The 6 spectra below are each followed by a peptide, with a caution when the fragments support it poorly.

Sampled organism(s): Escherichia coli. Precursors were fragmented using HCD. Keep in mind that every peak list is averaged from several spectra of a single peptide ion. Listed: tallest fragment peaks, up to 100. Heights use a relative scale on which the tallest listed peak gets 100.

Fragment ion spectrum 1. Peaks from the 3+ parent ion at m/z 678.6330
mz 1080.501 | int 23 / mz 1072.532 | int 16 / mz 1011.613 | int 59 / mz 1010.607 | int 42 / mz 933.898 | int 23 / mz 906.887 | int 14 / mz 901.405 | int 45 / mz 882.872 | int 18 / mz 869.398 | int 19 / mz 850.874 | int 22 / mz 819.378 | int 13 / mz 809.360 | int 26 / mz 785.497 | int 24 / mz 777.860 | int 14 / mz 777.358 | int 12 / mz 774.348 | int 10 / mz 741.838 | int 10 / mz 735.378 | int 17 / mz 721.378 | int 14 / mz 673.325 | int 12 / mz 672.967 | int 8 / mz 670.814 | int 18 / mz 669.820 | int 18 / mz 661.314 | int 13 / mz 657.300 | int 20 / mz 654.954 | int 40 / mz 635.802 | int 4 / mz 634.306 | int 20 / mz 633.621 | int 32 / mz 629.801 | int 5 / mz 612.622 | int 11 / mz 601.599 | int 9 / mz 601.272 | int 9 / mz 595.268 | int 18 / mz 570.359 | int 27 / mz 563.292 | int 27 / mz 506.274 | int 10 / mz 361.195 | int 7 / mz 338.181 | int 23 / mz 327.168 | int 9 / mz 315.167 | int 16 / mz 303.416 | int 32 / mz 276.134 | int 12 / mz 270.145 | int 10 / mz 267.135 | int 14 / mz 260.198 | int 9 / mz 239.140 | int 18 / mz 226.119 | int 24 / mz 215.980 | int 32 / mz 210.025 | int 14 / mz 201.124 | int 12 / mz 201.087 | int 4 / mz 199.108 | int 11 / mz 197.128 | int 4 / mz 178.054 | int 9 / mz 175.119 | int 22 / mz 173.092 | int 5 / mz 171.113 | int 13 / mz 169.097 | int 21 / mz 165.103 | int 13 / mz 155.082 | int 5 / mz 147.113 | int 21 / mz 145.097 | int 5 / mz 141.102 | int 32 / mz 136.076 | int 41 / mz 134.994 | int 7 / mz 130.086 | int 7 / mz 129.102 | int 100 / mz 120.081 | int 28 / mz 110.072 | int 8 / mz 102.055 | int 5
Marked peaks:
y1 +R: 175.119
y2 +Y: 338.181
y5 +VHF: 721.378
y5^2+: 361.195
y9^2+: 635.802
y12^2+ +AEM[Oxidation]: 809.360
y13^2+ +M[Oxidation]: 882.872
y15^3+ +PT: 654.954
b2 +AP: 169.097
b3 +T: 270.145
y6-NH3: 819.378
y12-CH4SO^2+: 777.358
y13-CH4SO^2+: 850.874
a2: 141.102
precursor-CH4SO^3+: 657.300
immonium E: 102.055
immonium H: 110.072
immonium F: 120.081
immonium Y: 136.076
y12-CH4SO^2+ isotope: 777.860
Putative peptide: APTM[Oxidation]AEM[Oxidation]YRDDVHFYR
Estimated probability: 90%
Alternatives: none
Elemental formula: C88H128N24O28S2 | Calculated monoisotopic mass: 2032.8771 Da | Explained intensity: 29%

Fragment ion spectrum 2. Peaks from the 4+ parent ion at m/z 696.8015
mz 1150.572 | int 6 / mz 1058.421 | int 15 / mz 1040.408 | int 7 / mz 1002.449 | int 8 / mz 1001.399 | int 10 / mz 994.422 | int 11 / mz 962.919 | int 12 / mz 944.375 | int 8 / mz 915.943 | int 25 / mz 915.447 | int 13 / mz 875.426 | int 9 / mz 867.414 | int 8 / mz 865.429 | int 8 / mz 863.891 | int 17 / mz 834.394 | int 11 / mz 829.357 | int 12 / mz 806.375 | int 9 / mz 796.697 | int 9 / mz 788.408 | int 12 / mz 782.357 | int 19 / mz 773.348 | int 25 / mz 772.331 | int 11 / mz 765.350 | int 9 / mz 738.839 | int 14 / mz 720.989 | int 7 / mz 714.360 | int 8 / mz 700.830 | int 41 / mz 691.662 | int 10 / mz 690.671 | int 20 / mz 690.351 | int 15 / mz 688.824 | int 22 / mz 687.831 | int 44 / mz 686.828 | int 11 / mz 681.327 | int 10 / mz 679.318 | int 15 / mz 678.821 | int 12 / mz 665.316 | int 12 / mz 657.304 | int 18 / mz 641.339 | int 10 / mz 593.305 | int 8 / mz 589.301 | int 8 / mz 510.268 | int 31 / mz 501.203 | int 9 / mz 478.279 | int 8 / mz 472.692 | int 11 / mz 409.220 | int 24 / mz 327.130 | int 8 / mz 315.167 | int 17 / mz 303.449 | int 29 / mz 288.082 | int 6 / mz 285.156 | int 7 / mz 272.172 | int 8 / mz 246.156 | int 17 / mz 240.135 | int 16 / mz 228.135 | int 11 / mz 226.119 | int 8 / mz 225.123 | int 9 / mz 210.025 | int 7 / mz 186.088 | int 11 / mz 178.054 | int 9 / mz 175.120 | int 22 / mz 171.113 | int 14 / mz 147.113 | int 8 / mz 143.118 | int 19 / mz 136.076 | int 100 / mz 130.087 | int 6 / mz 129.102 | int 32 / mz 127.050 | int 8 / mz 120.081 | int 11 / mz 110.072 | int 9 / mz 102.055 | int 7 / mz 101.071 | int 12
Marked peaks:
y1 +R: 175.120
y2 +A: 246.156
y3 +Y: 409.220
y4 +T: 510.268
y5 +M[Oxidation]: 657.304
y6 +D: 772.331
y7 +G: 829.357
y8 +N[Deamidated]: 944.375
y8^2+: 472.692
y9 +G: 1001.399
y9^2+: 501.203
y10 +G: 1058.421
b2 +AV: 171.113
b3 +G: 228.135
b5 +LH: 478.279
b6 +Y: 641.339
b7 +F: 788.408
b13^2+: 681.327
b14^2+ +D: 738.839
b15^2+ +S: 782.357
b16^2+ +Y: 863.891
y5-CH4SO: 593.305
y7-CH4SO: 765.350
y10-CH4SO: 994.422
y10-H2O: 1040.408
b15-H2O^2+: 773.348
a2: 143.118
internal N[Deamidated]GD: 288.082
immonium E: 102.055
immonium H: 110.072
immonium F: 120.081
immonium Y: 136.076
Putative peptide: AVGLHYFSKGN[Deamidated]GEDSYGGN[Deamidated]GDM[Oxidation]TYAR
Estimated probability: 99%
Alternatives: none
Elemental formula: C119H170N32O44S | Calculated monoisotopic mass: 2783.1769 Da | Explained intensity: 49%

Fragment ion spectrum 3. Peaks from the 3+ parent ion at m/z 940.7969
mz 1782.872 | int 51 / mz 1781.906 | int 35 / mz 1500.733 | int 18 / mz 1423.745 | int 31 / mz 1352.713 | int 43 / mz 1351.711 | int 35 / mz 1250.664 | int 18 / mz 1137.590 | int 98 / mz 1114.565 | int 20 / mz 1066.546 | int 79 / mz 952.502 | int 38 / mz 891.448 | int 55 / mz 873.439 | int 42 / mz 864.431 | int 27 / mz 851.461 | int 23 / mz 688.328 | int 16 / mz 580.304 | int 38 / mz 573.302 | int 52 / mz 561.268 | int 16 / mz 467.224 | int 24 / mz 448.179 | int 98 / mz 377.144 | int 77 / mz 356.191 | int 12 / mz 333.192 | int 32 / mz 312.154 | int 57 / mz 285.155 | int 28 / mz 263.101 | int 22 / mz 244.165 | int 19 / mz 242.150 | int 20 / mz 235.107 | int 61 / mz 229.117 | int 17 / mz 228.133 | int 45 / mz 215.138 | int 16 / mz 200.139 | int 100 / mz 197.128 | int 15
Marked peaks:
y3 +YER: 467.224
y4 +L: 580.304
y7 +SAL: 851.461
y8 +T: 952.502
y12: 1352.713
y13 +A: 1423.745
b2 +DF: 263.101
b3 +N: 377.144
b4 +A: 448.179
b5 +L: 561.268
a2: 235.107
Putative peptide: DFNALMAGETSFLATLAN[Deamidated]TSALLYER
Estimated probability: 60%
Alternatives: DFN[Deamidated]ALMAGETSFLATLANTSALLYER (30%)
The fragments leave the site open.

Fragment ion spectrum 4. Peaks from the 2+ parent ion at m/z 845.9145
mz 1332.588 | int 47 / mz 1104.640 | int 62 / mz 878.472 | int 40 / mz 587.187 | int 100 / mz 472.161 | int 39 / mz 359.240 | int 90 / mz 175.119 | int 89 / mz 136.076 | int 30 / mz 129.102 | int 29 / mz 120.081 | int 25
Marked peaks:
y1 +R: 175.119
y3 +AI: 359.240
y8: 878.472
y10 +LL: 1104.640
b4: 472.161
b5 +D: 587.187
b12: 1332.588
immonium Y: 136.076
Putative peptide: C[Pyro-carbamidomethyl]RGDDLLGIYADAIR
Estimated probability: 90%
Alternatives: none
Calculated monoisotopic mass: 1689.8145 Da | Explained intensity: 90%

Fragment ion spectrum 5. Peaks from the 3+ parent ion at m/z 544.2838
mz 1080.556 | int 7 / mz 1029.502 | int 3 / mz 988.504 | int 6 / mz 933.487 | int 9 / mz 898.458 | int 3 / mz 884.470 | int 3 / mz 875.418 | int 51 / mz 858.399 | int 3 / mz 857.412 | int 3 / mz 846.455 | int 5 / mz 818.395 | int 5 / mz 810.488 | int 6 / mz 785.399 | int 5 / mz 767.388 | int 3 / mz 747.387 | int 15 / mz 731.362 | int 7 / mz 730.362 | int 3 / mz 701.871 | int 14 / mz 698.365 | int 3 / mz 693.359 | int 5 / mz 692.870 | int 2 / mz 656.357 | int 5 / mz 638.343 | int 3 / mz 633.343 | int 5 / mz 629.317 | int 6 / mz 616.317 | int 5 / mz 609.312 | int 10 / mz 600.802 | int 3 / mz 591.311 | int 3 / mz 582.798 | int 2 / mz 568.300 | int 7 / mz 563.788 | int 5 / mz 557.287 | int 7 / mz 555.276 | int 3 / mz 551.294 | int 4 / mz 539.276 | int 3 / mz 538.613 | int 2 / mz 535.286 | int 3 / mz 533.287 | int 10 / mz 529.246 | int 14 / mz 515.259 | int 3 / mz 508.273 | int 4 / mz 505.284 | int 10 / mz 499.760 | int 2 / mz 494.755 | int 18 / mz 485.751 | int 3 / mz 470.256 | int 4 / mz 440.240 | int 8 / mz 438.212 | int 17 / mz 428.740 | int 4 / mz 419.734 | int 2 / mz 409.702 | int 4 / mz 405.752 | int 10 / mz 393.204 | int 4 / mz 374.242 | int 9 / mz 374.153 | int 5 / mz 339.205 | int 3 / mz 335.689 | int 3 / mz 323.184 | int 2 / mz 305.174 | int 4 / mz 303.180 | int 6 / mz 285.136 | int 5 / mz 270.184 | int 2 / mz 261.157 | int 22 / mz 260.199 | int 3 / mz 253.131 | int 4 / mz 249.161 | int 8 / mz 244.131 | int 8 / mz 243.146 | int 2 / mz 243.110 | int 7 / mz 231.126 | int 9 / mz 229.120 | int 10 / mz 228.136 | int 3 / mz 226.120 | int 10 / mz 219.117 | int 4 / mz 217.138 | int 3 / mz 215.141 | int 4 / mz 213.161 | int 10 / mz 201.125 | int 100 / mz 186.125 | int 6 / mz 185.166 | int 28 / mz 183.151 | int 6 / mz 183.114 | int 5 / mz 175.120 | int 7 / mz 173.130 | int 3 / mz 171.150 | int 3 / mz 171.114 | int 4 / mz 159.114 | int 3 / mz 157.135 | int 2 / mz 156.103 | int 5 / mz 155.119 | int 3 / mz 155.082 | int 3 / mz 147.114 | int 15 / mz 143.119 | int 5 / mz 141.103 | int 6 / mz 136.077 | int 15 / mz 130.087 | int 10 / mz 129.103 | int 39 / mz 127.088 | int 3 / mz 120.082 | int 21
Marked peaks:
y1 +K: 147.114
y2 +N: 261.157
y3 +I: 374.242
y4 +M: 505.284
y5 +Q: 633.343
y6 +N: 747.387
y7 +V: 846.455
y8 +S: 933.487
y9 +F: 1080.556
y10^2+ +H: 609.312
y12^2+ +GK: 701.871
b2 +DI: 229.120
b5 +GKH: 551.294
b6 +F: 698.365
b7 +S: 785.399
b7^2+: 393.204
b8 +V: 884.470
b9^2+ +N: 499.760
b10^2+ +Q: 563.788
y1-H2O: 129.103
y1-NH3: 130.087
y2-H2O: 243.146
y2-NH3: 244.131
y5-NH3: 616.317
y6-NH3: 730.362
y10-NH3^2+: 600.802
y12-H2O^2+: 692.870
y12-NH3^2+: 693.359
b5-H2O: 533.287
b7-H2O: 767.388
b10-NH3^2+: 555.276
a2: 201.125
precursor-NH3^3+: 538.613
internal IG-CO: 143.119
internal IG: 171.114
internal GK: 186.125
internal IN: 228.136
internal NQ: 243.110
internal HF: 285.136
internal GKH: 323.184
internal NQM: 374.153
internal GKHF: 470.256
immonium F: 120.082
Putative peptide: DIGKHFSVNQMINK
Estimated probability: 99%
Alternatives: none
Elemental formula: C71H115N21O21S | Calculated monoisotopic mass: 1629.8297 Da | Explained intensity: 52%

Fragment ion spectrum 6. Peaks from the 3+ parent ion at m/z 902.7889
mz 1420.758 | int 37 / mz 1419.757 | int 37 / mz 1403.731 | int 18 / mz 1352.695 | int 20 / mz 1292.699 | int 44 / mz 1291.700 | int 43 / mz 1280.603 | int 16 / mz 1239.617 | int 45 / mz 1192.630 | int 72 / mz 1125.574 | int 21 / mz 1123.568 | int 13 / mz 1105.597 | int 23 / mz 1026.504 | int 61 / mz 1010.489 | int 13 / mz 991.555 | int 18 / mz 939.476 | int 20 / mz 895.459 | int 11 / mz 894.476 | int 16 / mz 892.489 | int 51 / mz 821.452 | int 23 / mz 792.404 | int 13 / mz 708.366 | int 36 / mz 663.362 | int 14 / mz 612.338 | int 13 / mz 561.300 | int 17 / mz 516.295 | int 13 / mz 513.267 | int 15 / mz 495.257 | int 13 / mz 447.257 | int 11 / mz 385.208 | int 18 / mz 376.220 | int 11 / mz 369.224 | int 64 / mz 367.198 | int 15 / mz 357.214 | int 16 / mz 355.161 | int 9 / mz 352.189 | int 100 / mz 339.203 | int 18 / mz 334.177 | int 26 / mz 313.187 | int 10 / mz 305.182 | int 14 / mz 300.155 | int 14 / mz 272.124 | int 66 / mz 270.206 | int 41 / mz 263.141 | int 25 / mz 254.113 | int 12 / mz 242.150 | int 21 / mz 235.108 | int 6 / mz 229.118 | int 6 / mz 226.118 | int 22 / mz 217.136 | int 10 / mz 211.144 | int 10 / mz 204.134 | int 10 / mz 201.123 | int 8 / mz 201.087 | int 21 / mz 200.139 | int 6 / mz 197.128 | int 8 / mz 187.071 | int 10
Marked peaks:
y3 +PPR: 369.224
y4 +F: 516.295
y5 +F: 663.362
y6 +E: 792.404
y7 +F: 939.476
y8 +S: 1026.504
y9 +V: 1125.574
y10 +N: 1239.617
y11 +I: 1352.695
b2 +DA: 187.071
b3 +L: 300.155
internal VSF: 334.177
Putative peptide: DALNQSLAEVQGQINVSFEFFPPR
Estimated probability: 90%
Alternatives: none
Elemental formula: C122H184N32O38 | Calculated monoisotopic mass: 2705.3449 Da | Explained intensity: 24%